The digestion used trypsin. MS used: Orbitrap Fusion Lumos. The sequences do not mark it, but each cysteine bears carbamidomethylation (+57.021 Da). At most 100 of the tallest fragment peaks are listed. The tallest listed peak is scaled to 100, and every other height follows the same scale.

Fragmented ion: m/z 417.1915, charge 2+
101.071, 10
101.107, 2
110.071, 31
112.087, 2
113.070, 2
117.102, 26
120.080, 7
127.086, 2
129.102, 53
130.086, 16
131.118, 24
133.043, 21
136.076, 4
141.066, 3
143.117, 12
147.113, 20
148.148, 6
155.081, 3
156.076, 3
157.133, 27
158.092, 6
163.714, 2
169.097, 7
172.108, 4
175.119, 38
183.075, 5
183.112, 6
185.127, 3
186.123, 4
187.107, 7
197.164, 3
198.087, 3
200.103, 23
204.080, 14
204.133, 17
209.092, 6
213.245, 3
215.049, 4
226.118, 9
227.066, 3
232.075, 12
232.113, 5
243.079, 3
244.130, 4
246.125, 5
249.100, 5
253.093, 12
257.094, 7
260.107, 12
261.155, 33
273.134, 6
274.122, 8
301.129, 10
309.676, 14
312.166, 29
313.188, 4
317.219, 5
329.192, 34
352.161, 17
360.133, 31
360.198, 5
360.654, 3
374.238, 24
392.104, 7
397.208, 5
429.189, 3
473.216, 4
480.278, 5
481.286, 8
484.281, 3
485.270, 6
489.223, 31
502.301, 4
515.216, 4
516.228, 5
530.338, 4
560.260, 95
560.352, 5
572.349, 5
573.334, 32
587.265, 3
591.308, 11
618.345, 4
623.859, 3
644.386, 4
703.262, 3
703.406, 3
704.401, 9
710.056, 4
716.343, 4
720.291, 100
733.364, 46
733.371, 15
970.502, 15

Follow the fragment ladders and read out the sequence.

The precursor at m/z 417.1915 with charge 2+ has a neutral mass of 832.368 Da.

y series, reading in from the C-terminus, initial value water plus a proton (19.018):
y1 175.119: +156.101 = R
y3 329.192: +154.073 = tentatively G + P, order unknown
y4 489.223: +160.031 = C(+57.02)
y5 560.260: +71.037 = A
y6 720.291: +160.031 = C(+57.02)
Step from the last y ion to MH+: 113.08 = L/I

Putting the steps together: LCAC(154.073 Da)R. This is not a full sequence. Mass does not tell L from I, so L stands for either.

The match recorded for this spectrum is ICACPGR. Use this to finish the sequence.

Gap 154.073 -> PG (154.074)
The peptide's calculated mass is 832.368 Da.

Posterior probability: 98%
Peaks accounted for:
175.119 → y1
329.192 → y3
489.223 → y4
560.260 → y5
720.291 → y6
360.654 → y6^2
274.122 → b2
158.092 → y1-NH3
312.166 → y3-NH3
703.262 → y6-NH3
246.125 → a2
392.104 → CAC internal
112.087 → immonium R-NH3
133.043 → immonium C(cam)